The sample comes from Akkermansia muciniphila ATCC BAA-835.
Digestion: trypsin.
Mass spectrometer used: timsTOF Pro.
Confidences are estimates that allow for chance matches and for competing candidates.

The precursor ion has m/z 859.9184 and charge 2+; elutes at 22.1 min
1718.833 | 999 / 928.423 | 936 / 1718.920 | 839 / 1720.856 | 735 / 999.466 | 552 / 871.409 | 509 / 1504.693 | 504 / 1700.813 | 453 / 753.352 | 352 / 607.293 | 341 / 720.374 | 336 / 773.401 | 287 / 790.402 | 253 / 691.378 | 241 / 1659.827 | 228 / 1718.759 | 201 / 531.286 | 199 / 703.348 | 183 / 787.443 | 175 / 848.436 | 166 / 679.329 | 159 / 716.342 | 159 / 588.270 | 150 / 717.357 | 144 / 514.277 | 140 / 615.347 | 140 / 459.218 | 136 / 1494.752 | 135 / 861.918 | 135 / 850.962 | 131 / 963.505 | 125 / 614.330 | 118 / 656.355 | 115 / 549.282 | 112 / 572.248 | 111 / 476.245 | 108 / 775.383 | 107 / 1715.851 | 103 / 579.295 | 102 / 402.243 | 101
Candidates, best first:
* TLFNMLAGPC[+57.0215]PDGAVR (0.99)
PTMs: carbamidomethylation on C10; Explained intensity: 50%; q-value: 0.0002; From protein: Aminotransferase class I and II (Amuc_1487, B2UL36); Location: 115-130
Fragment ions: y_4 402.243, b_4-NH3 459.218, b_4 476.245, a_5 579.295, b_5 607.293, y_6 614.330, y_13++ 679.329, b_6-NH3 703.348, b_6 720.374, b_7-H2O 773.401, b_8 848.436, y_8 871.409, y_9 928.423, y_10 999.466, y_14 1504.693, precursor 1718.833